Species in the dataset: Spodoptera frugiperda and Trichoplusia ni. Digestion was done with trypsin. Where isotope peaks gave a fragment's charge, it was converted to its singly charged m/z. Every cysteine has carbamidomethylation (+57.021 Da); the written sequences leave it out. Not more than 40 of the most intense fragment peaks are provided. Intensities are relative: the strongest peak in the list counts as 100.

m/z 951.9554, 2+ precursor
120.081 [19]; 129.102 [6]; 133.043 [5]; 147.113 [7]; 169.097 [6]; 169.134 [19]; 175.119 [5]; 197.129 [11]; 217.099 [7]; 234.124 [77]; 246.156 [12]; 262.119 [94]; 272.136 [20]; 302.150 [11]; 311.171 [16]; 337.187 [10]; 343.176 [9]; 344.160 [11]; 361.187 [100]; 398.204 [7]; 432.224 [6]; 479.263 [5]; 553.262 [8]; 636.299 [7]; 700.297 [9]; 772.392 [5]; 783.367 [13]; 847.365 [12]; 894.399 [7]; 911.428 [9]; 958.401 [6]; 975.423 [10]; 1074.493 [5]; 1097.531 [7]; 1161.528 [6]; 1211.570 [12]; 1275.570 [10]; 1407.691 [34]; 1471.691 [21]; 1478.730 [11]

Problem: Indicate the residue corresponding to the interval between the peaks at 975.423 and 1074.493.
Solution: Subtraction gives 99.070, which matches the residue mass of valine (V) (99.068).

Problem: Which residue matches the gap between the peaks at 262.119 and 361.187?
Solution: The spacing of 99.068 matches valine (V), whose residue mass is 99.068.

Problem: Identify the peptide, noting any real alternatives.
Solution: NFVAPVNSVQFM[Oxidation]SEW[Trp->Kynurenin]K 0.90

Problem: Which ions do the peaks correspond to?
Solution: y1 147.11, y2 337.19, y4 553.26, y5 700.30, y6 847.37, y7 975.42, y8 1074.49, y9 1161.53, y10 1275.57, y12 1471.69, b2 262.12, b3 361.19, b4 432.22, y1-H2O 129.10, y5-CH4SO 636.30, y6-CH4SO 783.37, y7-CH4SO 911.43, y7-NH3 958.40, y9-CH4SO 1097.53, y10-CH4SO 1211.57, y12-CH4SO 1407.69, y13-CH4SO 1478.73, b3-H2O 343.18, b3-NH3 344.16, a2 234.12, internal-AP 169.10, internal-PV-CO 169.13, internal-PV 197.13, internal-PVN 311.17, internal-PVNS 398.20, Imm-F 120.08

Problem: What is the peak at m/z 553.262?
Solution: That peak, m/z 553.262, is y4: the last 4 residues (SEWK), charge 1+.

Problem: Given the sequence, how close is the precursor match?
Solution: Using the theoretical m/z of 951.9564, one obtains an error of -1.0 ppm.

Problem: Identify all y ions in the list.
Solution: y1, y2, y4, y5, y6, y7, y8, y9, y10 and y12.